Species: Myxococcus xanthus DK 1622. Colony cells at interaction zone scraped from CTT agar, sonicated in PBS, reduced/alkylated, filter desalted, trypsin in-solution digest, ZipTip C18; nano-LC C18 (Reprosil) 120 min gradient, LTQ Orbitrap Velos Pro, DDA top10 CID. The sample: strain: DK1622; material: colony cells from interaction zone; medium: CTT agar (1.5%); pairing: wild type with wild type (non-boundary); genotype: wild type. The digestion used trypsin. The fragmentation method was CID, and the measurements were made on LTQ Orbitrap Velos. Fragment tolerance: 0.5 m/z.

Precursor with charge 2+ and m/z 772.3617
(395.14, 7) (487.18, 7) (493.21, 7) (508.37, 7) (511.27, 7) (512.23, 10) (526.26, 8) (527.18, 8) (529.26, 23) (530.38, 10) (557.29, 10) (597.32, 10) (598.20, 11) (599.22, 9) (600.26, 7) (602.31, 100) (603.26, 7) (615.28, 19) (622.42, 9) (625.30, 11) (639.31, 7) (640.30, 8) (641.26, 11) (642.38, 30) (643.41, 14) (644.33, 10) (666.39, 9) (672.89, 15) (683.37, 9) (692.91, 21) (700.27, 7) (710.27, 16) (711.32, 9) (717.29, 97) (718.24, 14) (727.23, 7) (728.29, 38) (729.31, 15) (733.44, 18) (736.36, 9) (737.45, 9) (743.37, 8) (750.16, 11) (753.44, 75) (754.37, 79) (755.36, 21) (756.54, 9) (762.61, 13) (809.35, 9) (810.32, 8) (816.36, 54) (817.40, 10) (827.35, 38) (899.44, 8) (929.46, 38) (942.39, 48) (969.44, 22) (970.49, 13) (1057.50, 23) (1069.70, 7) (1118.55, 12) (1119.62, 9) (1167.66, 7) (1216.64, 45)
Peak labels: 529.26: y10++; 598.20: b7-NH3+; 602.31: y6+; 603.26: y6+ M+1; 615.28: b7+; 710.27: b8-H2O+; 711.32: b8-H2O+ M+1; 717.29: y7+; 718.24: y7+ M+1; 728.29: b8+; 729.31: b8+ M+1; 809.35: b9-H2O+; 816.36: y8+; 817.40: y8+ M+1; 827.35: b9+; 929.46: y9+; 942.39: b10+; 1057.50: y10+
Proposed sequence: ADDGGAQLVDPGAMAR
Confidence: high, 90%
Also possible: -
Modifications: none
Precursor mass error: -0.5 ppm
Matched intensity: 47%
Bonds covered: 5 of 15
From protein: Protease HtpX homolog (htpX, Q1DEU3)
Location: 237-252
Species: Myxococcus xanthus
Precursor neutral mass: 1542.709 Da
Order not shown by the fragments: A1-A6, P11-R16